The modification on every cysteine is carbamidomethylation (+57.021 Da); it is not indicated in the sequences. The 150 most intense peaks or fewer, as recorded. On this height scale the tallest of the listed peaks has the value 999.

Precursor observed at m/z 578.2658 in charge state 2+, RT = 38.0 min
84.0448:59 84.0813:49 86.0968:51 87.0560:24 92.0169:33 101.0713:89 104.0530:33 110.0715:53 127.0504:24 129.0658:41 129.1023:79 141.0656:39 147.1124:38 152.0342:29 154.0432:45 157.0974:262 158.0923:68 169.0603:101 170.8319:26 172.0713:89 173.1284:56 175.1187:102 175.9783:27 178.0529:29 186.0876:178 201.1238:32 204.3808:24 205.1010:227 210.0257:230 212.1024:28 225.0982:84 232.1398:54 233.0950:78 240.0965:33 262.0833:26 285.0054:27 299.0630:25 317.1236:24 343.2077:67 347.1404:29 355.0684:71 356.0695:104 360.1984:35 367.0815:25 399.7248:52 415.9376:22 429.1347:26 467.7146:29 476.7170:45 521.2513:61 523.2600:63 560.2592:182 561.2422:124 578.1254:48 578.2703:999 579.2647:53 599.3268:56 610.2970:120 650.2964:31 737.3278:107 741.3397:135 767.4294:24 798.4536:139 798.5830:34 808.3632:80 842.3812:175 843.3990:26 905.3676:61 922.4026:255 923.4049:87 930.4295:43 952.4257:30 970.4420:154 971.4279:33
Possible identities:
  GQQTMSYQGR (99%)
Error: +2.8 ppm
Intensity explained: 23%
Bond coverage: 8 of 9
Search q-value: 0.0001
Observed mass: 1154.517 Da
Peaks accounted for: 186.0876 (b2) | 842.3812 (y7) | 970.4420 (y8) | 741.3397 (y6) | 610.2970 (y5) | 175.1187 (y1) | 169.0603 (b2-NH3) | 101.0713 (imm Q) | 158.0923 (a2) | 523.2600 (y4) | 84.0448 (imm Q-NH3) | 232.1398 (y2) | 476.7170 (y8-H2O^2+) | 360.1984 (y3) | 104.0530 (imm M) | 952.4257 (y8-H2O)
Probably co-isolated: TMNASECVSR, charge 2, m/z 577.75; its peaks: 233.0950 (b2) | 347.1404 (b3) | 521.2513 (y4) | 650.2964 (y5) | 737.3278 (y6) | 808.3632 (y7) | 922.4026 (y8)

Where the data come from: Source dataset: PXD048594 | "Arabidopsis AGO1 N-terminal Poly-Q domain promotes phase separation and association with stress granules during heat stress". The sample was obtained from Arabidopsis thaliana. Experimental condition: material: seedlings, GFP immunoprecipitate. The proteins had been digested by trypsin. The measurements were made on Q Exactive Plus.